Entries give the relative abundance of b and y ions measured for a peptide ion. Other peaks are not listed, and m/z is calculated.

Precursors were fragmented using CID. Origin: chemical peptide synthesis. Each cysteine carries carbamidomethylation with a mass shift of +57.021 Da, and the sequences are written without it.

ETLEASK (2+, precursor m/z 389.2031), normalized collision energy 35
305.18; 999 [y3+]
234.14; 454 [y2+]
434.22; 346 [y4+]
547.31; 109 [y5+]
147.11; 94 [y1+]
274.16; 87 [y5++]
544.26; 26 [b5+]
231.10; 25 [b2+]
631.29; 15 [b6+]
324.68; 15 [y6++]
473.22; 13 [b4+]
648.36; 5 [y6+]

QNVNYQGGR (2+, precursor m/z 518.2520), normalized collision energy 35
289.16; 999 [y3+]
694.33; 975 [y6+]
417.22; 967 [y4+]
580.28; 653 [y5+]
793.40; 509 [y7+]
397.20; 368 [y7++]
456.22; 311 [b4+]
454.22; 292 [y8++]
342.18; 234 [b3+]
175.12; 198 [y1+]
619.28; 170 [b5+]
747.34; 158 [b6+]
861.38; 148 [b8+]
232.14; 142 [y2+]
243.11; 129 [b2+]
907.44; 111 [y8+]
209.11; 31 [y4++]
804.36; 28 [b7+]

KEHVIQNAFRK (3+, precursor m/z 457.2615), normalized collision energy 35
621.34; 999 [y10++]
556.82; 736 [y9++]
635.36; 553 [y5+]
450.28; 478 [y3+]
438.76; 422 [y7++]
612.34; 343 [b10++]
521.32; 323 [y4+]
382.21; 292 [y6++]
488.29; 251 [y8++]
607.36; 233 [b5+]
368.21; 227 [b6++]
494.27; 217 [b4+]
763.42; 178 [y6+]
395.20; 152 [b3+]
425.23; 137 [b7++]
304.18; 131 [b5++]
318.18; 90 [y5++]
876.51; 61 [y7+]
258.14; 54 [b2+]
261.16; 46 [y4++]
303.21; 40 [y2+]
735.41; 33 [b6+]
147.11; 30 [y1+]
975.57; 20 [y8+]
247.64; 18 [b4++]
534.29; 17 [b9++]
849.46; 12 [b7+]
152.11; 11 [y2++]
198.11; 4 [b3++]
920.49; 3 [b8+]
1067.56; 1 [b9+]

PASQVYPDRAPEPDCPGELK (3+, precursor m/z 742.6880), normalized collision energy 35
872.40; 999 [y15++]
790.87; 628 [y14++]
921.94; 452 [y16++]
703.34; 142 [y6+]
915.42; 136 [y8+]
483.26; 128 [b5+]
1065.00; 125 [y19++]
985.97; 123 [y17++]
656.32; 100 [b12++]
646.32; 89 [b6+]
384.19; 81 [b4+]
543.27; 67 [b10++]
543.31; 67 [y5+]
762.36; 55 [b14++]
684.83; 54 [y12++]
1141.52; 45 [y10+]
260.20; 34 [y2+]
1040.48; 30 [b19++]
458.22; 29 [y8++]
1085.54; 26 [b10+]
256.13; 26 [b3+]
842.38; 23 [b15++]
1311.63; 21 [b12+]
858.40; 19 [b8+]
571.26; 13 [y10++]
1212.56; 9 [y11+]
818.37; 8 [y7+]
591.80; 8 [b11++]
1044.47; 8 [y9+]
919.41; 8 [b17++]
507.75; 7 [b9++]
1014.50; 6 [b9+]
890.90; 6 [b16++]
1368.66; 5 [y12+]
446.26; 4 [y4+]
1580.74; 3 [y14+]
389.24; 2 [y3+]
272.16; 1 [y5++]
352.18; 1 [y6++]
1523.71; 1 [b14+]
409.69; 1 [y7++]
1683.74; 1 [b15+]
1780.80; 1 [b16+]
1743.80; 1 [y15+]
1408.69; 1 [b13+]
742.35; 1 [y13++]

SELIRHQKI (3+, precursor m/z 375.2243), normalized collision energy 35
454.30; 999 [y7++]
368.71; 235 [b6++]
217.08; 152 [b2+]
397.75; 132 [y6++]
496.79; 102 [b8++]
518.82; 81 [y8++]
330.17; 37 [b3+]
341.21; 34 [y5++]
132.10; 23 [y1+]
260.20; 20 [y2+]
525.31; 17 [y4+]
300.18; 13 [b5++]
263.16; 12 [y4++]
432.74; 9 [b7++]
443.25; 5 [b4+]
736.41; 4 [b6+]
681.42; 2 [y5+]
599.35; 1 [b5+]
794.50; 1 [y6+]
864.47; 1 [b7+]

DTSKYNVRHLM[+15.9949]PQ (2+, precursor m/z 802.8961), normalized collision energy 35
681.34; 999 [b11++]
1361.66; 637 [b11+]
745.38; 475 [y12++]
1214.63; 384 [b10+]
729.86; 263 [b12++]
244.13; 257 [y2+]
1173.58; 230 [y9+]
1010.52; 212 [y8+]
694.86; 169 [y11++]
964.48; 168 [b8+]
641.31; 165 [y5+]
1101.54; 139 [b9+]
391.16; 104 [y3+]
896.48; 99 [y7+]
607.82; 89 [b10++]
651.34; 81 [y10++]
595.27; 75 [b5+]
709.32; 52 [b6+]
587.30; 36 [y9++]
432.21; 27 [b4+]
808.38; 24 [b7+]
504.25; 19 [y4+]
355.16; 15 [b6++]
797.41; 14 [y6+]
1301.68; 14 [y10+]
551.28; 10 [b9++]
1458.72; 7 [b12+]
404.70; 6 [b7++]
399.21; 6 [y6++]
304.11; 5 [b3+]
1388.71; 2 [y11+]

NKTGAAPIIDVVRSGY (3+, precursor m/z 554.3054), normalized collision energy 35
740.42; 999 [b15++]
581.30; 639 [y5+]
668.39; 304 [b13++]
540.81; 289 [b11++]
433.76; 283 [b9++]
795.40; 272 [y7+]
491.27; 230 [b10++]
482.24; 230 [y4+]
753.43; 176 [b8+]
454.75; 157 [y8++]
711.91; 155 [b14++]
590.34; 141 [b12++]
680.37; 114 [y6+]
182.08; 109 [y1+]
326.13; 94 [y3+]
377.22; 84 [b8++]
908.48; 69 [y8+]
543.29; 66 [b6+]
472.25; 60 [b5+]
320.67; 55 [b7++]
511.29; 51 [y9++]
773.93; 46 [y15++]
398.20; 36 [y7++]
981.54; 36 [b10+]
709.89; 27 [y14++]
340.69; 26 [y6++]
866.51; 23 [b9+]
239.10; 23 [y2+]
243.15; 21 [b2+]
640.34; 18 [b7+]
595.33; 17 [y11++]
659.36; 15 [y13++]
201.11; 12 [b4++]
559.81; 8 [y10++]
344.19; 7 [b3+]
401.21; 6 [b4+]
1021.57; 5 [y9+]
272.15; 4 [b6++]
291.16; 4 [y5++]
1080.60; 2 [b11+]
1118.62; 1 [y10+]
1179.67; 1 [b12+]